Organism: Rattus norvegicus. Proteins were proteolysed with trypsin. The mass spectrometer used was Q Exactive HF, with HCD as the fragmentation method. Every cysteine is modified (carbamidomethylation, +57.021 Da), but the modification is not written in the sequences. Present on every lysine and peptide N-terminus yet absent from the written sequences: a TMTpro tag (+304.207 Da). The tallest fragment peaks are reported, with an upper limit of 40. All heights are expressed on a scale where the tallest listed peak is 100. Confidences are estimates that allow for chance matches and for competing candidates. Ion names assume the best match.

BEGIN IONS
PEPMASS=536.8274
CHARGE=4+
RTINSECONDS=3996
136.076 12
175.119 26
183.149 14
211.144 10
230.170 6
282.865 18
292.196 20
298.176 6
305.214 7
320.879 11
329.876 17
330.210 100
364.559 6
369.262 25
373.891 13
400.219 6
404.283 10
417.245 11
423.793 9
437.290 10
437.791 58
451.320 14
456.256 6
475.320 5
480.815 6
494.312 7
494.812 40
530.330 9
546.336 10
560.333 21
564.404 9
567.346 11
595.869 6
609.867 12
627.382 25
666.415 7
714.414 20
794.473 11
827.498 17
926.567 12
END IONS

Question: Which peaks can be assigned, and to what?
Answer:
175.119  y1
183.149  int PI-CO
211.144  int PI
292.196  b2^3
298.176  int ISP
305.214  intact tag
330.210  b3^3
369.262  b1^2
373.891  b4^3
400.219  y3-NH3
417.245  y3
437.791  b2^2
494.812  b3^2
530.330  y4
560.333  b4^2
609.867  b5^2
627.382  y5
714.414  y6
827.498  y7
926.567  y8

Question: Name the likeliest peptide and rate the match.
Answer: KHNMVVISPILER
ID confidence: very strong

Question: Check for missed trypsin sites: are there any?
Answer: The missed-cleavage count is 1, with no cut after K1.